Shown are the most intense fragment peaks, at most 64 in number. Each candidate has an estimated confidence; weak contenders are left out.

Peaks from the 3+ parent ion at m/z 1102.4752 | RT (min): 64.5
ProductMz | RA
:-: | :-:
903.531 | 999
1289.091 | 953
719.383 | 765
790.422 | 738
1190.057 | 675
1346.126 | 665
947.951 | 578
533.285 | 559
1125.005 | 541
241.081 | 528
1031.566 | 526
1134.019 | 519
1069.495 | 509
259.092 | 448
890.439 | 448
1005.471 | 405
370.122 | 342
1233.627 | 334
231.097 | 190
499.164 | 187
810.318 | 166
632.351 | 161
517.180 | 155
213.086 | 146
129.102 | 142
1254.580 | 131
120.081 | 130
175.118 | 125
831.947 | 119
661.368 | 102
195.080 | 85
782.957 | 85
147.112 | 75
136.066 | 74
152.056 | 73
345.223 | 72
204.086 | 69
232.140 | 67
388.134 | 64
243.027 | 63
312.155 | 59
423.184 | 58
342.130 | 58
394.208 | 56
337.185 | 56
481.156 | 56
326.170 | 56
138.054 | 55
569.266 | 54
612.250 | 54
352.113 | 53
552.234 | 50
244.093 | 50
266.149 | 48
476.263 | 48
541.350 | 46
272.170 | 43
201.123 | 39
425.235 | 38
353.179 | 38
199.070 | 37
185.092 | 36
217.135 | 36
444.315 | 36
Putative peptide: EEEEIS[Phospho]ELQEDDRDQFSDQLASVGMLGR
Confidence in the match: secure, 98%
Molecular formula: C132H210N37O58PS
Intensity explained: 61%
Cleavages seen: 17 of 27
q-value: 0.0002
Observed mass: 3304.404 Da
Ions assigned: y7 719.383, y8 790.422, y24-98^2 1346.126, y17^2 947.951, y5 533.285, y20-18^2 1125.005, b2-18 241.081, y10 1031.566, y20^2 1134.019, b2 259.092, y16^2 890.439, y18^2 1005.471, b3-18 370.122, y12 1233.627, a2 231.097, b4-18 499.164, y6 632.351, b4 517.180, imm F 120.081, y1 175.118, y3 345.223, y2 232.140, b3 388.134, b5-18 612.250, int(DQ) 244.093, y4 476.263

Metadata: The sample under study is from Homo sapiens. Experimental condition: material: cancer cell line. Protein cleavage by trypsin. The data come from Q Exactive Plus.